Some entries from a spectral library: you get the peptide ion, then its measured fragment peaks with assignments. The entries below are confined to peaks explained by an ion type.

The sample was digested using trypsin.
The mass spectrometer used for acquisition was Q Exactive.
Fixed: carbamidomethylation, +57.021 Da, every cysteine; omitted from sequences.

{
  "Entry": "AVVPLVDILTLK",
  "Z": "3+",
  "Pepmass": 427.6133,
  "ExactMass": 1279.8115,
  "mass_to_charge": [129.103,130.087,143.118,147.113,171.113,260.196,270.182,310.212,361.245,367.234,425.238,443.252,474.328,587.412,702.437,801.509],
  "intensity": [53,28,100,60,84,40,37,54,59,32,97,10,40,17,29,9],
  "ion": ["y1-H2O","y1-NH3","a2","y1","b2","y2","b3","VPL internal","y3","b4","PLVD internal","DILT internal","y4","y5","y6","y7"]
}
Probability: 0.99